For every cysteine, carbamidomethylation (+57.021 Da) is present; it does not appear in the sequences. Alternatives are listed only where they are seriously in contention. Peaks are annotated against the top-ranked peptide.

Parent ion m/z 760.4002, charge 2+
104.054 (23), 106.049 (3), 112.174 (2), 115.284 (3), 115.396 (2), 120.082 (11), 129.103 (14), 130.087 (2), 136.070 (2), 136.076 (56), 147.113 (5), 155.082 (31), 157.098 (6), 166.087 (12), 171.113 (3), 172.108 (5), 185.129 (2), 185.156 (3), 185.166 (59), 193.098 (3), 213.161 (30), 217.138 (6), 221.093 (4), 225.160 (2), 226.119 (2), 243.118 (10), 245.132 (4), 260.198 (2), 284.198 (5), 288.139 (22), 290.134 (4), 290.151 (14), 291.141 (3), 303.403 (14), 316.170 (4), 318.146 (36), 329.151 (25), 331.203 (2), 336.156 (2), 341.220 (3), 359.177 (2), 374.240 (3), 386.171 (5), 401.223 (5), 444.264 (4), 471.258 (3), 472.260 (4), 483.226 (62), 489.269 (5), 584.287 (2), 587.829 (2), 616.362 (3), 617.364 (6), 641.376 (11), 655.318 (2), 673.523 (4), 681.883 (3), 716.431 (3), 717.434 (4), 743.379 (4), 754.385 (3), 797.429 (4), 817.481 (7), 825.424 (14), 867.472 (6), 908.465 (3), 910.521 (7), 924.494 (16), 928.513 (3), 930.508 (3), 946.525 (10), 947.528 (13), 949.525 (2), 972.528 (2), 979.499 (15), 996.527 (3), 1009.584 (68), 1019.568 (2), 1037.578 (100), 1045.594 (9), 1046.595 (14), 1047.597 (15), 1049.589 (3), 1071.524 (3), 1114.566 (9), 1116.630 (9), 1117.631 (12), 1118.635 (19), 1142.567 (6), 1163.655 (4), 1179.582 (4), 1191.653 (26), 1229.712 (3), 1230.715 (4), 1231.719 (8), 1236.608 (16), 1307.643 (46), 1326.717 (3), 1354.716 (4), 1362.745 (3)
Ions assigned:
Imm-F	120.082
Imm-Y	136.076
PG internal	155.082
y1	166.087
VA internal	171.113
a2	185.166
GY-CO internal	193.098
b2	213.161
GY internal	221.093
b3	284.198
PGY internal	318.146
y2	329.151
b4	341.220
y3	386.171
y4	483.226
b7	641.376
b9	867.472
b10	924.494
a11	1009.584
b11-H2O	1019.568
b11	1037.578
b12-H2O	1116.630
a13	1163.655
y11	1179.582
b13	1191.653
y12	1236.608
y13	1307.643
a14	1326.717
b14	1354.716
Best match: LVAGGSRPEGLPGYF
Reliability: secure
Other candidates: none close
PTMs: none | Precursor mass error: +1.8 ppm | Explained intensity: 61% | Bonds covered: 10 of 14 | Termini: one end was not made by the enzyme | Order taken from the database: L1-V2, G5-R7, P8-E9

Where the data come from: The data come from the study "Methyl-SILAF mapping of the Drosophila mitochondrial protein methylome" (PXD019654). The sample material stems from Drosophila melanogaster. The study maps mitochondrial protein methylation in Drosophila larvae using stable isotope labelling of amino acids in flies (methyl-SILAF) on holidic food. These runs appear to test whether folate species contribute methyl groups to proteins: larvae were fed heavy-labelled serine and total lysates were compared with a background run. Digestion: trypsin. Note that fragmentation was by HCD.